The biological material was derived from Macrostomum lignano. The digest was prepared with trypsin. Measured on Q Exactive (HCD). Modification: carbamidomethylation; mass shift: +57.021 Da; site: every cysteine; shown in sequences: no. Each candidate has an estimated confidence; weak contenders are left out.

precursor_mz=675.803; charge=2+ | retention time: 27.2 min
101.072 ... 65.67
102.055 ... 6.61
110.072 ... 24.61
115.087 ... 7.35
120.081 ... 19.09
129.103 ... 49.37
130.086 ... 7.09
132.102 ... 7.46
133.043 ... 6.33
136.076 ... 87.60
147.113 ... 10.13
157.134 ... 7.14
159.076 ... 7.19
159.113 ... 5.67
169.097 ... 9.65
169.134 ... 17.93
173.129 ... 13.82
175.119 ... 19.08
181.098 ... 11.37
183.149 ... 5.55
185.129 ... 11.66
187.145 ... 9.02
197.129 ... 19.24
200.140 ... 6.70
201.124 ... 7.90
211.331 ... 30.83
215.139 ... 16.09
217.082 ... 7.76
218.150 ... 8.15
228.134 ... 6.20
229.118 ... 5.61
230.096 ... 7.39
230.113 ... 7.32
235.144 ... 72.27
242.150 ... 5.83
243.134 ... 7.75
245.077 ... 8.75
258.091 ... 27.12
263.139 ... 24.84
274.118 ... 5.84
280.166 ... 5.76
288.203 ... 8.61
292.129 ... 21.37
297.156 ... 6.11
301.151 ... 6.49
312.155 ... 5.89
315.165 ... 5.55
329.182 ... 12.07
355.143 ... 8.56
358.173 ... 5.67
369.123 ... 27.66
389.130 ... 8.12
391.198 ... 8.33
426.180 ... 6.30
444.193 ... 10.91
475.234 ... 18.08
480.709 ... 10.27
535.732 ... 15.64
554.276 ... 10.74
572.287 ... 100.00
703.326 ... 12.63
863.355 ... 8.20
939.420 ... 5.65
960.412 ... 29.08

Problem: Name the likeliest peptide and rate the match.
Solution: VYQPCMPPCAK [99%]

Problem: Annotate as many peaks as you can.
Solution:
  101.072 imm Q
  129.103 y1-H2O
  130.086 y1-NH3
  133.043 imm C(cam)
  136.076 imm Y
  147.113 y1
  200.140 y2-H2O
  201.124 y2-NH3
  218.150 y2
  235.144 a2
  263.139 b2
  355.143 int. PPC
  389.130 int. PCM
  391.198 b3
  426.180 int. PPCA
  475.234 y4
  480.709 y8++
  572.287 y5
  703.326 y6
  863.355 y7
  960.412 y8

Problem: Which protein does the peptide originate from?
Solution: SCO-spondin (BOX15_Mlig000138g1, A0A267FNX5), residues 1394 to 1404 (shared; other genes: 3).

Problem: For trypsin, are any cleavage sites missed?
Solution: The peptide contains none.